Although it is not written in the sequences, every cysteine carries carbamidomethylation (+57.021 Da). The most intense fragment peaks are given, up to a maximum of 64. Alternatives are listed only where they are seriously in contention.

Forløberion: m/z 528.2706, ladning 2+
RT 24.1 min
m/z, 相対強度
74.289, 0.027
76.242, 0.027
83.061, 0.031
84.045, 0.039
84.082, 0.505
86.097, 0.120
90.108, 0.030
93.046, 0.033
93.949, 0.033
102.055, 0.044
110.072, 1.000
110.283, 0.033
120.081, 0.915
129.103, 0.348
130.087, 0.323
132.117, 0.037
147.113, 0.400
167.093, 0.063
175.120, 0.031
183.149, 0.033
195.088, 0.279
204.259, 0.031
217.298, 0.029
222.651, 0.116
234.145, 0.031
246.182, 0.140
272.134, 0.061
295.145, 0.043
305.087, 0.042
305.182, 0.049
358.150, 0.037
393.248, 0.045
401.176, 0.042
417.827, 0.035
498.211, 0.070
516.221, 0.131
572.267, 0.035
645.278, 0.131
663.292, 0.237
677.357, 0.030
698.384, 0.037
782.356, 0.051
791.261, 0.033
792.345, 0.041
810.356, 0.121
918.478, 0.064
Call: HGYGTFFVK
Probability correct: 99%
Alternative assignments: none close
Backbone bonds with an ion: 7 of 8
Taxon: Sordaria macrospora
Order not shown by the fragments: G4-T5
Peak annotations: immonium K-NH3 84.082, immonium H 110.072, immonium F 120.081, y(1)-H2O 129.103, y(1)-NH3 130.087, y(1) 147.113, a(2) 167.093, b(2) 195.088, y(2) 246.182, int. FF 295.145, b(3) 358.150, y(3) 393.248, b(5)-H2O 498.211, b(5) 516.221, b(6)-H2O 645.278, b(6) 663.292, y(6) 698.384, b(7)-H2O 792.345, b(7) 810.356, y(8) 918.478

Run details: Biological source: Sordaria macrospora. Recorded for this sample: genotype: wild type; medium: SWG medium. Proteolysis was carried out with trypsin. Fragmentation by HCD; spectra measured on Q Exactive HF.